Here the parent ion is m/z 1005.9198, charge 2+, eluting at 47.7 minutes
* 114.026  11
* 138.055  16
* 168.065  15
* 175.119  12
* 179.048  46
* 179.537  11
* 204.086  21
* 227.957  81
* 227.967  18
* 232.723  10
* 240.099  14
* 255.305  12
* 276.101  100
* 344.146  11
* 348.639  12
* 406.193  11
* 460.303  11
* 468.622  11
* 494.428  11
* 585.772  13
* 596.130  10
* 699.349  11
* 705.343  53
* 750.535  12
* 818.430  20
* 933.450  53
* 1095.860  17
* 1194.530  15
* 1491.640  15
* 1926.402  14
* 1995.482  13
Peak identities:
- 179.048: y1 +C(+57.02)
- 276.101: y2 +P
- 705.343: b4
- 818.430: b5 +I
- 933.450: b6 +D
- 344.146: int DID
Assignment: (+229.16)-SC(+57.02)LDIDEC(+57.02)QEQQPC(+57.02)
Probability correct: 80%

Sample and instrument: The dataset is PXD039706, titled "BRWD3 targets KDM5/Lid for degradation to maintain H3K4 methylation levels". The sample was taken from Drosophila melanogaster. Digestion of the proteins employed trypsin. Fragmentation by HCD; spectra measured on Orbitrap Fusion.